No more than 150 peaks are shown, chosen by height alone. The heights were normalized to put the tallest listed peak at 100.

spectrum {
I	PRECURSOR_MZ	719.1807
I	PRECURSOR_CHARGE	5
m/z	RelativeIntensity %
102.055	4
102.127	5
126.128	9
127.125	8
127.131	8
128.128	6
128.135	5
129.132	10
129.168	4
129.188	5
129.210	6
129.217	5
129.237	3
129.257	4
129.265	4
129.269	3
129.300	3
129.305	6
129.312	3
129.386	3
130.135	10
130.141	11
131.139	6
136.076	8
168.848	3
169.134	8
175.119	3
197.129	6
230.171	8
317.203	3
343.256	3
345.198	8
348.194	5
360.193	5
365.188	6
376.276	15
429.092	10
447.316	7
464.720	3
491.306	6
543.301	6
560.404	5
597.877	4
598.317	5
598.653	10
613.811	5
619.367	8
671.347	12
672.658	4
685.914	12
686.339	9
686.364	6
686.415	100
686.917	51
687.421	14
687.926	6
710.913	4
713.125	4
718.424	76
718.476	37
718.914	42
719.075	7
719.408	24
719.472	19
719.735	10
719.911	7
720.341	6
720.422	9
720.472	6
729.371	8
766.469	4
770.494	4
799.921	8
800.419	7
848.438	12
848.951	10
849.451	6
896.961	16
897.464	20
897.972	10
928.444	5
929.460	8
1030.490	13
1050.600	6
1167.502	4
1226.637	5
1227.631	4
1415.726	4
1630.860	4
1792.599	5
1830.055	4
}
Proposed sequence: [TMT6plex]-SPEEGAETPVYLALLPPGAEGPHGQFVQDK[TMT6plex] (0.90)
Mods: a TMT 6/10/11-plex tag on the N-terminus and a TMT 6/10/11-plex tag on K30 | Error: +0.2 ppm | Bonds covered: 14 of 29 | Measured neutral mass: 3590.867 Da | Stretches of unproven order: P2-E3, E4-G5, A6-E7, P9-V10, Y11-L15, G18-E20, G21-H23, G24-V27
Peak labels: 102.055: Imm-E | 126.128: reporter | 127.125: reporter | 127.131: reporter | 128.128: reporter | 128.135: reporter | 129.132: reporter | 130.135: reporter | 130.141: reporter | 131.139: reporter | 136.076: Imm-Y | 230.171: cleaved tag | 317.203: b1 | 348.194: int YLA | 360.193: int PVY | 376.276: y1 | 491.306: y2 | 543.301: b3 | 598.317: y15+++ | 619.367: y3 | 671.347: y10++ | 729.371: b5 | 799.921: y13++ | 800.419: y13++ iso1 | 848.438: y14++ | 896.961: y15++ | 897.464: y15++ iso1 | 897.972: y15++ iso2 | 929.460: b7 | 1030.490: b8 | 1050.600: y7 | 1226.637: b10 | 1227.631: b10 iso1

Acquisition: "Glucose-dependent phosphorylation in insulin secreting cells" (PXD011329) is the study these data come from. Origin (species): Rattus norvegicus. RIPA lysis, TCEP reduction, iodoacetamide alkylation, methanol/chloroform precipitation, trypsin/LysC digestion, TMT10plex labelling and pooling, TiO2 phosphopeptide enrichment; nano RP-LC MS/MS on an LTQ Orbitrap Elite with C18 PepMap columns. Experimental condition: strain: INS-1E; material: cell lysate; medium: Krebs-Ringer bicarbonate HEPES buffer; multiplexed conditions: high glucose 16.7 mM and low glucose 2.5 mM at 5, 30 and 60 min. Protease for the digest: trypsin. MS/MS acquired on LTQ Orbitrap Elite.